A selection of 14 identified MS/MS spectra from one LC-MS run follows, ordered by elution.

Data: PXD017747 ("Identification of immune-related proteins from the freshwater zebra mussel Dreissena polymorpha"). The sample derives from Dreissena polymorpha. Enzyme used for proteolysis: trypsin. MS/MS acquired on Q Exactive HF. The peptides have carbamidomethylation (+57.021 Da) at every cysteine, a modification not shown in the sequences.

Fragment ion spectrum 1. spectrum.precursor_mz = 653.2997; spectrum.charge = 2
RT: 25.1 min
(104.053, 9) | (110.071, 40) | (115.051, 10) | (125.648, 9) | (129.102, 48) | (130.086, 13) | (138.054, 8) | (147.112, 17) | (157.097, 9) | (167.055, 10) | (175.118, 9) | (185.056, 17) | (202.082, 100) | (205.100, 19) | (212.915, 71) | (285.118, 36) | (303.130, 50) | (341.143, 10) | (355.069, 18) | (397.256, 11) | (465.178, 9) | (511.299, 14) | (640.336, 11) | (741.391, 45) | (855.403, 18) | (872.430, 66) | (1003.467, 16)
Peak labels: 147.112 -> y1+, 397.256 -> y3+, 511.299 -> y4+, 640.336 -> y5+, 741.391 -> y6+, 872.430 -> y7+, 1003.467 -> y8+, 202.082 -> b2+, 303.130 -> b3+, 129.102 -> y1-H2O+, 130.086 -> y1-NH3+, 855.403 -> y7-NH3+, 185.056 -> b2-NH3+, 285.118 -> b3-H2O+, 104.053 -> immonium M, 110.071 -> immonium H
Suggested sequence: SNTMMTENHLK - high
Share of listed intensity explained: 74%
Organism: Dreissena polymorpha

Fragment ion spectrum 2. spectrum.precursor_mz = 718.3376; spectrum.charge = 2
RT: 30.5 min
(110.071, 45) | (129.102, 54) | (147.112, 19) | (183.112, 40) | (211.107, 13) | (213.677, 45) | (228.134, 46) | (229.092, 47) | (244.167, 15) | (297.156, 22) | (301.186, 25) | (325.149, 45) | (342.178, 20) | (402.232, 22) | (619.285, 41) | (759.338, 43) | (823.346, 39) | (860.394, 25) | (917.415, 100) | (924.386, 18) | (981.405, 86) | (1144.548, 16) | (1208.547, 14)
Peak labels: 147.112 -> y1+, 244.167 -> y2+, 301.186 -> y3+, 402.232 -> y4+, 619.285 -> y6+, 823.346 -> y8+, 924.386 -> y9+, 981.405 -> y10+, 1208.547 -> y13+, 228.134 -> b2+, 342.178 -> b4+, 129.102 -> y1-H2O+, 759.338 -> y8-CH4SO+, 860.394 -> y9-CH4SO+, 917.415 -> y10-CH4SO+, 211.107 -> b2-NH3+, 325.149 -> b4-NH3+, 229.092 -> int. NGG
Suggested sequence: LNGGLGTGM(ox)GCTGPK - high
Share of listed intensity explained: 80%
Organism: Dreissena polymorpha

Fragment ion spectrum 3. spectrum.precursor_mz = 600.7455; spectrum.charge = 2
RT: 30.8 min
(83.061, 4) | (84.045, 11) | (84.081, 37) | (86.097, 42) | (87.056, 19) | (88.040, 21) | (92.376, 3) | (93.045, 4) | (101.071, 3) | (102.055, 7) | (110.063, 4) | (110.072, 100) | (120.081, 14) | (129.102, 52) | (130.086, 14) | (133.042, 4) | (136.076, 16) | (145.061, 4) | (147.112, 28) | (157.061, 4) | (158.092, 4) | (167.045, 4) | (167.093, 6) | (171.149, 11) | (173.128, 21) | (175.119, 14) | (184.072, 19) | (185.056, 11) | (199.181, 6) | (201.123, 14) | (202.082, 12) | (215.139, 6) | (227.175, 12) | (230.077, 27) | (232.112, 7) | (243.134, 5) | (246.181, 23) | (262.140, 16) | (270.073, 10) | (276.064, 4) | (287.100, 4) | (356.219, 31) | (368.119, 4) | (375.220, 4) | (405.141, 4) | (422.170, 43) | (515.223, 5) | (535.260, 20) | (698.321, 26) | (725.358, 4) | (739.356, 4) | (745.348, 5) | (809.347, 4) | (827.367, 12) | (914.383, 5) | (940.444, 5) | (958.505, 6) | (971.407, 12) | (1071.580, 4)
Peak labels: 147.112 -> y1+, 262.140 -> y2+, 422.170 -> y3+, 535.260 -> y4+, 698.321 -> y5+, 827.367 -> y6+, 914.383 -> y7+, 971.407 -> y8+, 230.077 -> b2+, 287.100 -> b3+, 129.102 -> y1-H2O+, 130.086 -> y1-NH3+, 405.141 -> y3-NH3+, 809.347 -> y6-H2O+, 270.073 -> b3-NH3+, 87.056 -> a1+, 202.082 -> a2+, 84.045 -> immonium E-H2O, 84.081 -> immonium K-NH3, 86.097 -> immonium L/I, 88.040 -> immonium D, 102.055 -> immonium E, 133.042 -> immonium C(cam), 136.076 -> immonium Y
Suggested sequence: NDGSEYICDK - high
Share of listed intensity explained: 54%
Organism: Dreissena polymorpha

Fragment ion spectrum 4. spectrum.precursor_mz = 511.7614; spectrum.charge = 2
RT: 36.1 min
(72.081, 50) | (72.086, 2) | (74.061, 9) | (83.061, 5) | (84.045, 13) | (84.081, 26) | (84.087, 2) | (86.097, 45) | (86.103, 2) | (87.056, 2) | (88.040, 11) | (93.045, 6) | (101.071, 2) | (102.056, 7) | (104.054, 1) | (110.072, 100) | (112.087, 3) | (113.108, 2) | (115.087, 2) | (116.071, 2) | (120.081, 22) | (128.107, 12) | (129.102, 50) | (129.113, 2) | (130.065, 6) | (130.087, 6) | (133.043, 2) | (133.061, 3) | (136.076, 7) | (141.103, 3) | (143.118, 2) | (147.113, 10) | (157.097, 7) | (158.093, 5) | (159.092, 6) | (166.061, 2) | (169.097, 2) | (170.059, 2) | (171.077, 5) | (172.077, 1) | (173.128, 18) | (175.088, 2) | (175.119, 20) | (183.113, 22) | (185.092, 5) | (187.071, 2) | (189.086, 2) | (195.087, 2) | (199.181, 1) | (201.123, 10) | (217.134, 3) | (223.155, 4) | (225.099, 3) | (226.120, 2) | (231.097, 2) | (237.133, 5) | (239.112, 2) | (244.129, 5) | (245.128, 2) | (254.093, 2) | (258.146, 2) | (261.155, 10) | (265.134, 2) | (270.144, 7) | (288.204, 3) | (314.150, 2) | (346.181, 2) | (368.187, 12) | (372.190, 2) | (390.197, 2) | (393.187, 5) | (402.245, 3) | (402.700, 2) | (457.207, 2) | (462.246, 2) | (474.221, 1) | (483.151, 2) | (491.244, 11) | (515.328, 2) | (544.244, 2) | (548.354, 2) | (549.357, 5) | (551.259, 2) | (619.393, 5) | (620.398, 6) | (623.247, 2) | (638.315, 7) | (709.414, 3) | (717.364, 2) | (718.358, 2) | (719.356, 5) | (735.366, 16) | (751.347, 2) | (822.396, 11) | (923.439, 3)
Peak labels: 147.113 -> y1+, 261.155 -> y2+, 390.197 -> y3+, 491.244 -> y4+, 638.315 -> y5+, 735.366 -> y6+, 368.187 -> y6++, 822.396 -> y7+, 923.439 -> y8+, 201.123 -> b2+, 129.102 -> y1-H2O+, 130.087 -> y1-NH3+, 244.129 -> y2-NH3+, 372.190 -> y3-H2O+, 474.221 -> y4-NH3+, 402.700 -> y7-H2O++, 183.113 -> b2-H2O+, 270.144 -> b3-H2O+, 173.128 -> a2+, 72.081 -> immonium V, 74.061 -> immonium T, 84.045 -> immonium E-H2O, 84.081 -> immonium K-NH3, 87.056 -> immonium N, 102.056 -> immonium E, 120.081 -> immonium F
Suggested sequence: VTSPFTENK - high
Share of listed intensity explained: 48%
Organism: Dreissena polymorpha

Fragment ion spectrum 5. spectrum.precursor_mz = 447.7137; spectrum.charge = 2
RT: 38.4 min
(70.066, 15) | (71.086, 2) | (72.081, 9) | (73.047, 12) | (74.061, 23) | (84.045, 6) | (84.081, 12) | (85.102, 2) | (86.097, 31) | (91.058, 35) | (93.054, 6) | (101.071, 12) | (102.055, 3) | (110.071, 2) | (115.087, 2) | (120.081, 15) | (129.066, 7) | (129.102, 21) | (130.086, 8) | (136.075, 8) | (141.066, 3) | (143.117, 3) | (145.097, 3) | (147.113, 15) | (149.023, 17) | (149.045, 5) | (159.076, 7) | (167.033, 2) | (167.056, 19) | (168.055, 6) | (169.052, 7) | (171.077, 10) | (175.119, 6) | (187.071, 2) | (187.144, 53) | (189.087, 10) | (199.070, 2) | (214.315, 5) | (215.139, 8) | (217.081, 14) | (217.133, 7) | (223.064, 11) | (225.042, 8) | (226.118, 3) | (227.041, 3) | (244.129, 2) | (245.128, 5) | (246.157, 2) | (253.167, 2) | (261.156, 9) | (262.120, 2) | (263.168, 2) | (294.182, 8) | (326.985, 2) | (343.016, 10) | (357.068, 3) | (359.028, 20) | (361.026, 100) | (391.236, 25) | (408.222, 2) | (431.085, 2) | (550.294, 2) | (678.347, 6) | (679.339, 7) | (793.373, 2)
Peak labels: 147.113 -> y1+, 294.182 -> y2+, 391.236 -> y3+, 678.347 -> y6+, 793.373 -> y7+, 217.081 -> b2+, 129.102 -> y1-H2O+, 130.086 -> y1-NH3+, 199.070 -> b2-H2O+, 74.061 -> a1+, 189.087 -> a2+, 70.066 -> immonium P, 84.081 -> immonium K-NH3, 120.081 -> immonium F
Suggested sequence: TDATDPFK - high
Share of listed intensity explained: 26%
Organism: Dreissena polymorpha

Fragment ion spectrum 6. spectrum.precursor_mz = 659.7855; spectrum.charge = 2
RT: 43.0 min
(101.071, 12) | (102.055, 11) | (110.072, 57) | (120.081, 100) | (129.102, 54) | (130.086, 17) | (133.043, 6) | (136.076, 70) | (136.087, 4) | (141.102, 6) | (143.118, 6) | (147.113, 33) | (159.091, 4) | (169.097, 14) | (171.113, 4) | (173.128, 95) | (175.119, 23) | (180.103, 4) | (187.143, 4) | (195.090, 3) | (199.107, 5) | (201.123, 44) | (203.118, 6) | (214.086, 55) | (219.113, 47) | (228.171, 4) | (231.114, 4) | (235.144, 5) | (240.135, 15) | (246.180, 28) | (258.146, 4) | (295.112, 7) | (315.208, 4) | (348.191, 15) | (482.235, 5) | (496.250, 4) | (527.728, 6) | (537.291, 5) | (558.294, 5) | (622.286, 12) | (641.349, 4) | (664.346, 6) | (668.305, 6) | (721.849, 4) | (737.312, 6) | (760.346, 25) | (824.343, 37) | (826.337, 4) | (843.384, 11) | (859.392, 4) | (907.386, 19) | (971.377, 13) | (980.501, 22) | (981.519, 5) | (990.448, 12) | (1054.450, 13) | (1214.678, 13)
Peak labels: 147.113 -> y1+, 246.180 -> y2+, 622.286 -> y5+, 737.312 -> y6+, 824.343 -> y7+, 971.377 -> y8+, 201.123 -> b2+, 348.191 -> b3+, 129.102 -> y1-H2O+, 130.086 -> y1-NH3+, 228.171 -> y2-H2O+, 760.346 -> y7-CH4SO+, 907.386 -> y8-CH4SO+, 1054.450 -> y9-CH4SO+, 173.128 -> a2+, 120.081 -> immonium F
Suggested sequence: SLFM(ox)SDM(ox)NDVK - high
Share of listed intensity explained: 51%
Organism: Dreissena polymorpha

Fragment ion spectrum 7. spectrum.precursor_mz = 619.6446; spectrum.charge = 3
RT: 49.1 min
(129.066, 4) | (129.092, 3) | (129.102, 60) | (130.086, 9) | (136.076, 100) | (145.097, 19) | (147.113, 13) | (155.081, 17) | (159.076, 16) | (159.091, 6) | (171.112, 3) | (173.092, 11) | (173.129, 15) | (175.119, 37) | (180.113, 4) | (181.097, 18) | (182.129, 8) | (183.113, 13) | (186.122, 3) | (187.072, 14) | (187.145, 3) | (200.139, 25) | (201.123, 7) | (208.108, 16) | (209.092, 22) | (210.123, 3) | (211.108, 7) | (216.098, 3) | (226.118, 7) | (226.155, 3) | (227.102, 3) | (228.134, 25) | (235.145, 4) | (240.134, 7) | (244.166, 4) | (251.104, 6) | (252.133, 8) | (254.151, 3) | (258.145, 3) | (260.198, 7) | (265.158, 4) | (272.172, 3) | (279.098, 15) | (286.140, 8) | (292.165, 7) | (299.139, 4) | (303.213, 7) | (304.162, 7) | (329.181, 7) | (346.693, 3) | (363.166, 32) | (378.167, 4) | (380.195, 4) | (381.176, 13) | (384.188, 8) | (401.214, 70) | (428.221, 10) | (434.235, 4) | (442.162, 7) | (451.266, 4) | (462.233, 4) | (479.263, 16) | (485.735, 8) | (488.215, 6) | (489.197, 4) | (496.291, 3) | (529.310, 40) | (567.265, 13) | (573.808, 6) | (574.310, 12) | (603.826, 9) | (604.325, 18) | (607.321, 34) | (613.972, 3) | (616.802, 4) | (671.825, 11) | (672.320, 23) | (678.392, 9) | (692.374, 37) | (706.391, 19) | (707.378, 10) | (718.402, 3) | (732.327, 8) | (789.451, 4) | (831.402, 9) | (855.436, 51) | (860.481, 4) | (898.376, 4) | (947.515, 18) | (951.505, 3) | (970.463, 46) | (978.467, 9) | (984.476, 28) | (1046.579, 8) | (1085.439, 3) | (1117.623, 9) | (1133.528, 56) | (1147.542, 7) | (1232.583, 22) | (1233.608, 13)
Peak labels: 175.119 -> y1+, 304.162 -> y2+, 401.214 -> y3+, 529.310 -> y4+, 265.158 -> y4++, 692.374 -> y5+, 346.693 -> y5++, 855.436 -> y6+, 428.221 -> y6++, 970.463 -> y7+, 485.735 -> y7++, 1133.528 -> y8+, 567.265 -> y8++, 1232.583 -> y9+, 616.802 -> y9++, 226.118 -> b2+, 384.188 -> y3-NH3+, 671.825 -> y10-H2O++, 672.320 -> y10-NH3++, 208.108 -> b2-H2O+, 209.092 -> b2-NH3+, 380.195 -> b4-H2O+, 381.176 -> b4-NH3+, 479.263 -> b5-H2O+, 607.321 -> b6-H2O+, 706.391 -> b7-H2O+, 707.378 -> b7-NH3+, 984.476 -> b9-H2O+, 1147.542 -> b10-H2O+, 613.972 -> prec-NH3+++, 145.097 -> int. AT-CO, 155.081 -> int. AT-H2O, 173.092 -> int. AT, 173.129 -> int. TV-CO, 183.113 -> int. TV-H2O, 200.139 -> int. VQ-CO, 201.123 -> int. TV, 226.155 -> int. KP, 227.102 -> int. PE, 228.134 -> int. VQ, 251.104 -> int. YD-CO, 279.098 -> int. YD, 292.165 -> int. YK, 329.181 -> int. TVQ, 378.167 -> int. VYD, 442.162 -> int. YDY, 136.076 -> immonium Y
Suggested sequence: QPATVQVYDYYKPER - high
Share of listed intensity explained: 67%

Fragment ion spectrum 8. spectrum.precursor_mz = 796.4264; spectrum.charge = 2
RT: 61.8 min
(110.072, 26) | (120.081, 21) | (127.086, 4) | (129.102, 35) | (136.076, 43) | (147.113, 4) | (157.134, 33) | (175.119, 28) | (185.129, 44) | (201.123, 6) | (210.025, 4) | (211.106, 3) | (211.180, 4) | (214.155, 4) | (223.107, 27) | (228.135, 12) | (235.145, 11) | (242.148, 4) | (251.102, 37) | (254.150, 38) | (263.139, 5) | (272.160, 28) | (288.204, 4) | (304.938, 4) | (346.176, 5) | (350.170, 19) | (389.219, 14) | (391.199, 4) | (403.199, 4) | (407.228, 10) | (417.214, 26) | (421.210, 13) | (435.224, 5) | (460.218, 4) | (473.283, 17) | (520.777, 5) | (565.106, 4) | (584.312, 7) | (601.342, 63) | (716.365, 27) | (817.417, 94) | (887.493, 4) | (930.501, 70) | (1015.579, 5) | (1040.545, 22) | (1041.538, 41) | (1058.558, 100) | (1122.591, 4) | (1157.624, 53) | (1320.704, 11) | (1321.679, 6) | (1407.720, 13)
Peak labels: 175.119 -> y1+, 288.204 -> y2+, 473.283 -> y4+, 601.342 -> y5+, 716.365 -> y6+, 817.417 -> y7+, 930.501 -> y8+, 1058.558 -> y9+, 1157.624 -> y10+, 1407.720 -> y12+, 185.129 -> b2+, 272.160 -> b3+, 435.224 -> b4+, 584.312 -> y5-NH3+, 1040.545 -> y9-H2O+, 1041.538 -> y9-NH3+, 520.777 -> y9-H2O++, 254.150 -> b3-H2O+, 417.214 -> b4-H2O+, 157.134 -> a2+, 407.228 -> a4+, 201.123 -> int. LS, 214.155 -> int. QI-CO, 223.107 -> int. SY-CO, 228.135 -> int. VQ, 235.145 -> int. YV-CO, 242.148 -> int. QI, 251.102 -> int. SY, 263.139 -> int. YV, 350.170 -> int. SYV, 391.199 -> int. YVQ, 136.076 -> immonium Y
Suggested sequence: ALSYVQITDQGQLR - high
Share of listed intensity explained: 83%
Organism: Dreissena polymorpha

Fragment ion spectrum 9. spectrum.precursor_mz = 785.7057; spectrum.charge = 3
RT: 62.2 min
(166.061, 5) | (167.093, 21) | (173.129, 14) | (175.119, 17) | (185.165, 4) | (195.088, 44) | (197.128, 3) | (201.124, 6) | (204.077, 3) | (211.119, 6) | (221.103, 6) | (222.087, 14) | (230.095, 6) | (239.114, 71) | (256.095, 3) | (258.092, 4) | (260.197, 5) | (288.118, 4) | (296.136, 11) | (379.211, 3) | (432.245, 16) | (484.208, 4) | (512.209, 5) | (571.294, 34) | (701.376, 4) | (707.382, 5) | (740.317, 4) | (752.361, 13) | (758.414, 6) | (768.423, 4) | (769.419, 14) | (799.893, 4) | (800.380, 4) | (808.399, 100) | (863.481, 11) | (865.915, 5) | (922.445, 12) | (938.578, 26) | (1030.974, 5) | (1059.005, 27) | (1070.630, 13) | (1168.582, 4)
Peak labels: 175.119 -> y1+, 379.211 -> y3+, 707.382 -> y6+, 863.481 -> y7+, 432.245 -> y7++, 571.294 -> y9++, 808.399 -> y13++, 865.915 -> y14++, 922.445 -> y15++, 1059.005 -> y18++, 239.114 -> b2+, 296.136 -> b3+, 512.209 -> b5+, 740.317 -> b7+, 799.893 -> y13-NH3++, 221.103 -> b2-H2O+, 211.119 -> a2+, 167.093 -> int. HG-CO, 195.088 -> int. HG, 197.128 -> int. PV
Suggested sequence: THGTDIDPVYDYDRNTLFGR - high
Share of listed intensity explained: 71%
Organism: Dreissena polymorpha

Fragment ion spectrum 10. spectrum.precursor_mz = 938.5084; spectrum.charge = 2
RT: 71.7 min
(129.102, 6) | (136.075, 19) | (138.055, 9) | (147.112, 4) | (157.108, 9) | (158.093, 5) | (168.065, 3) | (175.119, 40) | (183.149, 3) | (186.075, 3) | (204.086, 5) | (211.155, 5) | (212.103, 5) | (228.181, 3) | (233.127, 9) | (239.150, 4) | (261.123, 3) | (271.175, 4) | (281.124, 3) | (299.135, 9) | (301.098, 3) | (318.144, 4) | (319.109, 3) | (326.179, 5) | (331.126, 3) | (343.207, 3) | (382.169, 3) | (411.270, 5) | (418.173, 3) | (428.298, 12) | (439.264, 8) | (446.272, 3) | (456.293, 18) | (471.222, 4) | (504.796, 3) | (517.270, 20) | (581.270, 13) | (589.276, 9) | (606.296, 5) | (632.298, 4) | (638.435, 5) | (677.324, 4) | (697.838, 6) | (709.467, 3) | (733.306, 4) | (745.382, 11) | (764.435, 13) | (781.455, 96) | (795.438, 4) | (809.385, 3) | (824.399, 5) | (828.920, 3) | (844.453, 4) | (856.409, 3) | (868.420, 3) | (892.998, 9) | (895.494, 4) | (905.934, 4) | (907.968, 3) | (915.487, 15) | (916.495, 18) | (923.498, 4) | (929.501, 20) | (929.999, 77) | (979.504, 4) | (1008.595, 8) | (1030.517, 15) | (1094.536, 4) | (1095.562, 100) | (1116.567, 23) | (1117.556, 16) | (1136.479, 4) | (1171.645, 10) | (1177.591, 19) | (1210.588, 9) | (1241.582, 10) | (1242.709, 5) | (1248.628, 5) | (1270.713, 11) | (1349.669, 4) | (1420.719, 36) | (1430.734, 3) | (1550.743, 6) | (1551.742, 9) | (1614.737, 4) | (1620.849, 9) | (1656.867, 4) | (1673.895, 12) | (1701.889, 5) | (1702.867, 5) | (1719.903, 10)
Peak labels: 175.119 -> y1+, 446.272 -> y4+, 606.296 -> y5+, 868.420 -> y7+, 1095.562 -> y9+, 1210.588 -> y10+, 1420.719 -> y12+, 1620.849 -> y14+, 1719.903 -> y15+, 343.207 -> b3+, 456.293 -> b4+, 781.455 -> b7+, 895.494 -> b8+, 1008.595 -> b9+, 504.796 -> b9++, 1171.645 -> b10+, 1270.713 -> b11+, 1430.734 -> b12+, 1701.889 -> b15+, 157.108 -> y1-H2O+, 158.093 -> y1-NH3+, 271.175 -> y2-NH3+, 589.276 -> y5-NH3+, 1702.867 -> y15-NH3+, 239.150 -> b2-NH3+, 326.179 -> b3-NH3+, 439.264 -> b4-NH3+, 764.435 -> b7-NH3+, 228.181 -> a2+, 428.298 -> a4+, 1673.895 -> a15+, 929.501 -> prec-H2O++, 929.999 -> prec-NH3++, 301.098 -> int. CGT-H2O, 319.109 -> int. CGT, 418.173 -> int. VCGT, 136.075 -> immonium Y
Suggested sequence: RVSIPLDNLYVCGTLR - high
Share of listed intensity explained: 62%
Organism: Dreissena polymorpha

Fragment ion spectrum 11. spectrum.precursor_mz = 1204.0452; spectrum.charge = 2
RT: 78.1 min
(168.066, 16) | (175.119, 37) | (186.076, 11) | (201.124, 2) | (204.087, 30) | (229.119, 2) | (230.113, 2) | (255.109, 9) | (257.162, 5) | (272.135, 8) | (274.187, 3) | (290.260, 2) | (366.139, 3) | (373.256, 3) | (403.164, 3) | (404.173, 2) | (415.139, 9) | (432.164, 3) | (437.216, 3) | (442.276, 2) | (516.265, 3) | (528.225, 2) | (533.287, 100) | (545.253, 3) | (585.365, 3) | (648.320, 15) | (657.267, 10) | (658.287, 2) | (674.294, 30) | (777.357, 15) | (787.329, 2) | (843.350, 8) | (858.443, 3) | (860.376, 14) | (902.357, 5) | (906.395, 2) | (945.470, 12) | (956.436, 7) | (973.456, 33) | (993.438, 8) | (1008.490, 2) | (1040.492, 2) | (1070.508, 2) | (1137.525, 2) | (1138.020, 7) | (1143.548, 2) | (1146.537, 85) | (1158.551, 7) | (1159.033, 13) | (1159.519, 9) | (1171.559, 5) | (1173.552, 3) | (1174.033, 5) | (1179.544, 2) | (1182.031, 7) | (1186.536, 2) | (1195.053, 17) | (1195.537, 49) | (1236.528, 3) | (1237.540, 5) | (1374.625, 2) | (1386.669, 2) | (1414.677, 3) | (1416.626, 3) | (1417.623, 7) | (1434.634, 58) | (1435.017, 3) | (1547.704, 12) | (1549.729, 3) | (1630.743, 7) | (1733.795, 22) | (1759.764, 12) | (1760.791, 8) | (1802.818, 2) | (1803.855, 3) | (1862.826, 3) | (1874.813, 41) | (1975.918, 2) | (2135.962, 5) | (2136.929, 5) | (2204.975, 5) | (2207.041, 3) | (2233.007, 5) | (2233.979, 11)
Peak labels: 175.119 -> y1+, 274.187 -> y2+, 373.256 -> y3+, 533.287 -> y4+, 648.320 -> y5+, 777.357 -> y6+, 906.395 -> y7+, 993.438 -> y8+, 1236.528 -> y10+, 1434.634 -> y12+, 1547.704 -> y13+, 1733.795 -> y14+, 1862.826 -> y15+, 1975.918 -> y16+, 2135.962 -> y17+, 1146.537 -> y18++, 272.135 -> b2+, 432.164 -> b3+, 545.253 -> b4+, 674.294 -> b5+, 860.376 -> b6+, 973.456 -> b7+, 1070.508 -> b8+, 1171.559 -> b9+, 1414.677 -> b11+, 1630.743 -> b13+, 1759.764 -> b14+, 1874.813 -> b15+, 2233.007 -> b18+, 257.162 -> y2-NH3+, 516.265 -> y4-NH3+, 1416.626 -> y12-H2O+, 1417.623 -> y12-NH3+, 1137.525 -> y18-H2O++, 1138.020 -> y18-NH3++, 255.109 -> b2-NH3+, 415.139 -> b3-NH3+, 528.225 -> b4-NH3+, 657.267 -> b5-NH3+, 843.350 -> b6-NH3+, 956.436 -> b7-NH3+, 404.173 -> a3+, 1386.669 -> a11+, 2204.975 -> a18+, 1195.053 -> prec-H2O++, 1195.537 -> prec-NH3++, 403.164 -> int. CLE, 658.287 -> int. PTGWSE
Suggested sequence: DRCLEWLPTGWSEEDCVVR - high
Share of listed intensity explained: 78%
Organism: Dreissena polymorpha

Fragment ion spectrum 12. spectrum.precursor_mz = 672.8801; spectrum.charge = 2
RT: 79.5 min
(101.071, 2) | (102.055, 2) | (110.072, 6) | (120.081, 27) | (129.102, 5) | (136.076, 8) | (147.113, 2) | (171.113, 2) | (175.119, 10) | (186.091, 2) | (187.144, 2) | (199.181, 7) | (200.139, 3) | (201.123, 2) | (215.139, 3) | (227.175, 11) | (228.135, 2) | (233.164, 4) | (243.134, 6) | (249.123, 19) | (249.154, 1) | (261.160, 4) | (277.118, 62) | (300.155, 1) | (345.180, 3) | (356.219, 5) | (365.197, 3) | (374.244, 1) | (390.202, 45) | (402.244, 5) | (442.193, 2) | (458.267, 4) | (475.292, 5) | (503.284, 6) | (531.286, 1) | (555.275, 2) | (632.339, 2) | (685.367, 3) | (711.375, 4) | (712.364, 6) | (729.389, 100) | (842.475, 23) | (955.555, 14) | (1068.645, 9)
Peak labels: 175.119 -> y1+, 402.244 -> y3+, 531.286 -> y4+, 632.339 -> y5+, 729.389 -> y6+, 365.197 -> y6++, 842.475 -> y7+, 955.555 -> y8+, 1068.645 -> y9+, 277.118 -> b2+, 390.202 -> b3+, 503.284 -> b4+, 711.375 -> y6-H2O+, 712.364 -> y6-NH3+, 249.123 -> a2+, 475.292 -> a4+, 199.181 -> int. LL-CO, 200.139 -> int. NL-CO, 215.139 -> int. EL-CO, 227.175 -> int. LL, 228.135 -> int. NL, 243.134 -> int. EL, 356.219 -> int. ELL, 442.193 -> int. PTEN, 555.275 -> int. PTENL, 102.055 -> immonium E, 120.081 -> immonium F
Suggested sequence: FELLIPTENLR - high
Share of listed intensity explained: 88%
Organism: Dreissena polymorpha

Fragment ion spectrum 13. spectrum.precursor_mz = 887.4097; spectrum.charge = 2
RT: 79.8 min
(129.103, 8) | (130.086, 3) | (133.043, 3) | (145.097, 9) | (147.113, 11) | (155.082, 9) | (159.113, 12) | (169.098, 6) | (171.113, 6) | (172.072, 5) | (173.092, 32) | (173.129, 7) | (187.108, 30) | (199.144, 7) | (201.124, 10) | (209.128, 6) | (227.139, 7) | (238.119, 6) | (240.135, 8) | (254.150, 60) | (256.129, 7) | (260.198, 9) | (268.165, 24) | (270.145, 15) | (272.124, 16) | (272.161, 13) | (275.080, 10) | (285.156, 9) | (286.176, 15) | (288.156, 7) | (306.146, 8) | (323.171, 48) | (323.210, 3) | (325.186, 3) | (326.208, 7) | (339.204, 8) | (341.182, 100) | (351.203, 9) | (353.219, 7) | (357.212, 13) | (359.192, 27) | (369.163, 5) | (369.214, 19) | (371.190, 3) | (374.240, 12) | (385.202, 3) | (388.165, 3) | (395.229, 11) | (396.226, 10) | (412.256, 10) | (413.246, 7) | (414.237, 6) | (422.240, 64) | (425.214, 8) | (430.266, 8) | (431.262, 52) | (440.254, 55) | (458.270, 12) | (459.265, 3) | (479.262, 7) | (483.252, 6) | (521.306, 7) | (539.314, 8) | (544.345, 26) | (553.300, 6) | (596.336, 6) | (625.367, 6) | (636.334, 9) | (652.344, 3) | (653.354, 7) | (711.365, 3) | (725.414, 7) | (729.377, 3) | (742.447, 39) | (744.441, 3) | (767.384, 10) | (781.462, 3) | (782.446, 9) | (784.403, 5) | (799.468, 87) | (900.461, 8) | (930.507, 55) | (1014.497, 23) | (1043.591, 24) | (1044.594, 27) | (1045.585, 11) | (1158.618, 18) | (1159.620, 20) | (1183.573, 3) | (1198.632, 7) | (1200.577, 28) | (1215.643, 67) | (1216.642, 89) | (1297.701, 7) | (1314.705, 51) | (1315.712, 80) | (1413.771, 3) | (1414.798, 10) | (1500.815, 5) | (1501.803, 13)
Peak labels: 425.214 -> y3+, 652.344 -> y5+, 900.461 -> y7+, 1014.497 -> y8+, 1200.577 -> y9+, 133.043 -> immonium C(cam)
Suggested sequence: GECNLWNTFNIYSR - fairly high
Share of listed intensity explained: 4%
Organism: Dreissena polymorpha
Looks chimeric with: ATVSVVGDIMGPTLGNLK/2 at m/z 886.48, with 147.113 -> y1+, 173.092 -> b2+, 260.198 -> y2+, 272.161 -> b3+, 359.192 -> b4+, 374.240 -> y3+, 431.262 -> y4+, 544.345 -> y5+, 729.377 -> b8+, 742.447 -> y7+, 799.468 -> y8+, 930.507 -> y9+, 1043.591 -> y10+, 1158.618 -> y11+, 1215.643 -> y12+, 1314.705 -> y13+, 1413.771 -> y14+, 1500.815 -> y15+

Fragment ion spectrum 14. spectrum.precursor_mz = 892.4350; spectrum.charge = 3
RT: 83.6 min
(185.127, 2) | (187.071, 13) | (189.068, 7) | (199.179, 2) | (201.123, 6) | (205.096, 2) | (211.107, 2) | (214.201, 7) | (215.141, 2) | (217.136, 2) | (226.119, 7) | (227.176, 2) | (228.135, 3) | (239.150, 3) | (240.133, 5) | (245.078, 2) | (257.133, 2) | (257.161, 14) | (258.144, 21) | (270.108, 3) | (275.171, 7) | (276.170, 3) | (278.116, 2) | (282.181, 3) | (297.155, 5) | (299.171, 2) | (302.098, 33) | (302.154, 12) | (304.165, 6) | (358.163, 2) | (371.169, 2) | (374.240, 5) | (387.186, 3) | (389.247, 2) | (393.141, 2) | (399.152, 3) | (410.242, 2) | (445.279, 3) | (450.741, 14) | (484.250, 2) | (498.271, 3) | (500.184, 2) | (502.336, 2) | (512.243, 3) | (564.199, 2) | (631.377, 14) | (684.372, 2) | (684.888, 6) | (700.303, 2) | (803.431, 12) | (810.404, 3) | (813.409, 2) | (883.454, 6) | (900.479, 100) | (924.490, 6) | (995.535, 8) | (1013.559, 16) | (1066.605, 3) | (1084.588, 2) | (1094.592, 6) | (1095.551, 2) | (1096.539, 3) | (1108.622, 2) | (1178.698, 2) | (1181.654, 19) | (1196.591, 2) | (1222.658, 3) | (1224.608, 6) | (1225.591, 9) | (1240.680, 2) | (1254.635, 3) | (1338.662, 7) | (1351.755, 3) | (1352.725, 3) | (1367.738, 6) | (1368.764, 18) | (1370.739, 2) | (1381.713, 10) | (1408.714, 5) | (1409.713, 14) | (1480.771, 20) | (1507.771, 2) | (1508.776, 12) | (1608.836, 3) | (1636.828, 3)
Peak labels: 276.170 -> y2+, 389.247 -> y3+, 502.336 -> y4+, 631.377 -> y5+, 803.431 -> y7+, 900.479 -> y8+, 450.741 -> y8++, 1013.559 -> y9+, 1084.588 -> y10+, 1181.654 -> y11+, 1352.725 -> y13+, 189.068 -> b2+, 302.154 -> b3+, 883.454 -> y8-NH3+, 995.535 -> y9-H2O+, 498.271 -> y9-H2O++, 1066.605 -> y10-H2O+, 700.303 -> b7-NH3+, 270.108 -> int. PGD, 282.181 -> int. PAL, 302.098 -> int. GDE, 358.163 -> int. DEL, 393.141 -> int. NYD, 399.152 -> int. PGDE
Suggested sequence: GMLLNGMDVNYDGNPALPGDELLTR - high
Share of listed intensity explained: 47%
Organism: Dreissena polymorpha